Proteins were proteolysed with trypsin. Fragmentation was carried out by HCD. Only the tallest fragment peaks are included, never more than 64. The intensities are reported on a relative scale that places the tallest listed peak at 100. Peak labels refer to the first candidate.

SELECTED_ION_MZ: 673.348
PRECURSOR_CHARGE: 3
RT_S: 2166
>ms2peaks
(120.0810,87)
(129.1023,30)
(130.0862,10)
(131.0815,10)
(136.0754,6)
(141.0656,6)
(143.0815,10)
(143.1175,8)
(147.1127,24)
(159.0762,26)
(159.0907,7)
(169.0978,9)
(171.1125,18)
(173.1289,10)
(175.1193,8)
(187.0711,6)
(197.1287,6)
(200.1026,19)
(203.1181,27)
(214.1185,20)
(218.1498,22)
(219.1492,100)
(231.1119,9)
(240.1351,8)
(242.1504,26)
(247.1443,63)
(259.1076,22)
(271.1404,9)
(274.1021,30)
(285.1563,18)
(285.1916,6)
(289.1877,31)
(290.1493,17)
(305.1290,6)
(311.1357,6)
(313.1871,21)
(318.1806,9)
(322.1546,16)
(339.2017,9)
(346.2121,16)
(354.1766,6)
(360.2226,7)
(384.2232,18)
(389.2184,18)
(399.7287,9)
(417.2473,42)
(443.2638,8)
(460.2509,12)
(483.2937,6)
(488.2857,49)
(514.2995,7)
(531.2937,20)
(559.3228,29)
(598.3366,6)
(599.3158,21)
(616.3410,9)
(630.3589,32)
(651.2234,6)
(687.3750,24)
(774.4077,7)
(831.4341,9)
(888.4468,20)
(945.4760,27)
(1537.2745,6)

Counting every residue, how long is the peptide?
It has 24 residues.

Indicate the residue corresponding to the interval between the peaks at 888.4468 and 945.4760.
The separation is 57.0292, consistent with glycine (G) at residue mass 57.0215.

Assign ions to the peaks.
147.1127 y(1) +K
218.1498 y(2) +A
289.1877 y(3) +A
360.2226 y(4) +A
616.3410 y(7) +QAG
687.3750 y(8) +A
774.4077 y(9) +S
831.4341 y(10) +G
888.4468 y(11) +G
945.4760 y(12) +G
247.1443 b(2) +FV
346.2121 b(3) +V
417.2473 b(4) +A
488.2857 b(5) +A
559.3228 b(6) +A
630.3589 b(7) +A
129.1023 y(1)-H2O
130.0862 y(1)-NH3
599.3158 y(7)-NH3
219.1492 a(2)
131.0815 internal-SA-CO
141.0656 internal-SA-H2O
143.0815 internal-AA
143.1175 internal-VA-CO
159.0762 internal-SA
171.1125 internal-VA
187.0711 internal-AD
200.1026 internal-AQ
214.1185 internal-AAA
242.1504 internal-VAA
271.1404 internal-AQA
274.1021 internal-SAD
285.1563 internal-AAAA
313.1871 internal-VAAA
120.0810 immonium F

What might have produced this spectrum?
FVVAAAAVSADAGGGSAQAGAAAK
Probability correct: 0.99